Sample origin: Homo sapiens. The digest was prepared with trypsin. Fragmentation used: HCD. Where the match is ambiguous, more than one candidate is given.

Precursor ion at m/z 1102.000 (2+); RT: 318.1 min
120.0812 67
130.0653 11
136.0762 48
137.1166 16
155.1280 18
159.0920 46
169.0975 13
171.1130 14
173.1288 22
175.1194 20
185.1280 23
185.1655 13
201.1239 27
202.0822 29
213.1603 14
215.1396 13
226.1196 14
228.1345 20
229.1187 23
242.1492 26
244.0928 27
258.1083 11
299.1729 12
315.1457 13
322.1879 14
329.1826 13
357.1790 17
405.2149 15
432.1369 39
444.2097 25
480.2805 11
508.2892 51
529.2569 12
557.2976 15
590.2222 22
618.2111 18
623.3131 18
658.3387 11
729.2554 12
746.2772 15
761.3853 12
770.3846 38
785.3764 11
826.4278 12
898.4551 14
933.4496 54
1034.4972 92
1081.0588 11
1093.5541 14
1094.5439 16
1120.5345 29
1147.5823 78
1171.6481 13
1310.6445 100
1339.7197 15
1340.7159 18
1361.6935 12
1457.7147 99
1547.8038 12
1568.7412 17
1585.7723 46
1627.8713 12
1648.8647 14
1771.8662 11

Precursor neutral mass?
2201.985 Da, which is the difference m/z − 1.00728 multiplied by 2.

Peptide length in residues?
17 residues long.

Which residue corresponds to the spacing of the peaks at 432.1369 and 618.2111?
The distance between the peaks is 186.0742, which fits the residue mass of tryptophan (W), 186.0793.

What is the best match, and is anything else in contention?
1. NSDDWQFYLTYFDSVFR, high

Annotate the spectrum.
120.0812 [F immonium] | 136.0762 [Y immonium] | 159.0920 [W immonium] | 175.1194 [y1] | 202.0822 [b2] | 215.1396 [internal-LT] | 315.1457 [internal-WQ] | 322.1879 [y2] | 432.1369 [b4] | 508.2892 [y4] | 590.2222 [a5] | 618.2111 [b5] | 623.3131 [y5] | 729.2554 [b6-NH3] | 746.2772 [b6] | 770.3846 [y6] | 933.4496 [y7] | 1034.4972 [y8] | 1147.5823 [y9] | 1310.6445 [y10] | 1457.7147 [y11] | 1568.7412 [y12-NH3] | 1585.7723 [y12] | 1771.8662 [y13]